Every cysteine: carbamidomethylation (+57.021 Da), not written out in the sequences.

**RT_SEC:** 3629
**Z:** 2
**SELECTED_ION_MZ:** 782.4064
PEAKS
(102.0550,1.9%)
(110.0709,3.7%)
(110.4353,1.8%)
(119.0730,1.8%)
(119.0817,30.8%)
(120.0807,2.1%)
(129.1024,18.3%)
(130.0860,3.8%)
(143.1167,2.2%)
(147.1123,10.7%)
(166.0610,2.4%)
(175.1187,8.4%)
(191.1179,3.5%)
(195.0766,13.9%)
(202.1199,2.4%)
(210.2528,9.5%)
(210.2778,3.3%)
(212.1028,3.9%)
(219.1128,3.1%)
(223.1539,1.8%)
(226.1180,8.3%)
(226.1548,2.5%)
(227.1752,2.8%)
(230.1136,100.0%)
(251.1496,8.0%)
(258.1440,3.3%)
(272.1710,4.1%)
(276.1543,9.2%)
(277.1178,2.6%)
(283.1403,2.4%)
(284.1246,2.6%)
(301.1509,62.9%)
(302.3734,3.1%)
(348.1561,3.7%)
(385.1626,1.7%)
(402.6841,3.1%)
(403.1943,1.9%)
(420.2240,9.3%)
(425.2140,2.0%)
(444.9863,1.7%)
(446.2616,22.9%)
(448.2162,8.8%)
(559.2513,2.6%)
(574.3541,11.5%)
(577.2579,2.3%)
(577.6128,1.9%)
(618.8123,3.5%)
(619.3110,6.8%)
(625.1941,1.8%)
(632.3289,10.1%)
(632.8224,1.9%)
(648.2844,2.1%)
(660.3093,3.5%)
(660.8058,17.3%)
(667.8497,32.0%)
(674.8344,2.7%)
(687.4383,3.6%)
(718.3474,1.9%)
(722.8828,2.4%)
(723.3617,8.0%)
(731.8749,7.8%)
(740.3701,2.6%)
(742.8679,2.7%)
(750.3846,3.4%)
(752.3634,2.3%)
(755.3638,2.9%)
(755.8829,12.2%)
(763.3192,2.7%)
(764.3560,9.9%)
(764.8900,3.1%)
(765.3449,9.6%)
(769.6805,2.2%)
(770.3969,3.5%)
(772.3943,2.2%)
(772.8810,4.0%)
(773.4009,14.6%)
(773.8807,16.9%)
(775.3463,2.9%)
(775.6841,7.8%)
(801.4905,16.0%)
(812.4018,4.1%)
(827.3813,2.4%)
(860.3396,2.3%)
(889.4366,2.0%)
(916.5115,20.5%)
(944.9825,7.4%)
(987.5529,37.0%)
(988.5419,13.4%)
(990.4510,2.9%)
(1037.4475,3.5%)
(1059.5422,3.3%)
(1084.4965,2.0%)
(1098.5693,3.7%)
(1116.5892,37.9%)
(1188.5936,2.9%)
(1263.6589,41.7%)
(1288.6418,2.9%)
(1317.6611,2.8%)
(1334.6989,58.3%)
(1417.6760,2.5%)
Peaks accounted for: y1 = 147.11 | y2 = 276.15 | y4 = 446.26 | y5 = 574.35 | y6 = 687.44 | y7 = 801.49 | y8 = 916.51 | y9 = 987.55 | y10 = 1116.59 | y11 = 1263.66 | y11++ = 632.33 | y12 = 1334.70 | y12++ = 667.85 | y13++ = 731.87 | b2 = 230.11 | b3 = 301.15 | b4 = 448.22 | b5 = 577.26 | b7 = 763.32 | b9 = 990.45 | b12 = 1288.64 | b13 = 1417.68 | y1-H2O = 129.10 | y1-NH3 = 130.09 | y2-H2O = 258.14 | y10-H2O = 1098.57 | y12-NH3 = 1317.66 | y13-H2O++ = 722.88 | y13-NH3++ = 723.36 | b2-H2O = 212.10 | b3-H2O = 283.14 | b3-NH3 = 284.12 | b5-H2O = 559.25 | b8-NH3 = 860.34 | a2 = 202.12 | a4 = 420.22 | prec-H2O++ = 773.40 | prec-NH3++ = 773.88 | int. AF-CO = 191.12 | int. AF = 219.11 | int. FE = 277.12 | int. AFE = 348.16 | immonium E = 102.06 | immonium F = 120.08
Putative peptide: TQAFEADNLKGLEK (confidence 0.99)
Mods: none; Theoretical neutral mass: 1562.7940 Da; Precursor mass error: +2.7 ppm; From protein: Rho-associated protein kinase 1 (ROCK1, Q13464); Protein's organism: Homo sapiens; Measured neutral mass: 1562.798 Da

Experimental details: Sampled organism(s): Homo sapiens. Recorded for this sample: material: cultured breast cancer cells. Protein digestion was performed with trypsin. Frag. method: HCD.